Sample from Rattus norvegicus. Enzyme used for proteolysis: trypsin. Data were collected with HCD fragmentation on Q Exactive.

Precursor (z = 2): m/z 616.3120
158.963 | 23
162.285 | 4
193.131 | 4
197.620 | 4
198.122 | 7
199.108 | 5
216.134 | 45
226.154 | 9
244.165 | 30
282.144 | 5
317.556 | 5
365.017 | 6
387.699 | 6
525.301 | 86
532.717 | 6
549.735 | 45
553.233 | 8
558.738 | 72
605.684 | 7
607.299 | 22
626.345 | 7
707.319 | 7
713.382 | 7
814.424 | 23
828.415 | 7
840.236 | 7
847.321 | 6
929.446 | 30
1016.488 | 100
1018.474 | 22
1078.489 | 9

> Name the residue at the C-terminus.
The residue is lysine (K).

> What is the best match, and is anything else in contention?
SKSDTSTPPSPK, firm

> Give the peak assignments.
b2-H2O at 198.122, b2-NH3 at 199.108, b2 at 216.134, y2-H2O at 226.154, y2 at 244.165, int. PPS at 282.144, y5 at 525.301, parent-H2O++ at 607.299, y6 at 626.345, b7 at 707.319, y7 at 713.382, y8 at 814.424, y9 at 929.446, y10 at 1016.488

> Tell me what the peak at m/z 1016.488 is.
The peak at m/z 1016.488 belongs to y10, i.e. the last 10 residues (SDTSTPPSPK), charge 1+.

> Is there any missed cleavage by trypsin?
The chain stayed uncut after K2, which makes 1.

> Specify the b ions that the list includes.
b2 and b7.

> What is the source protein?
Calnexin (Canx, P35565), residues 47 to 58.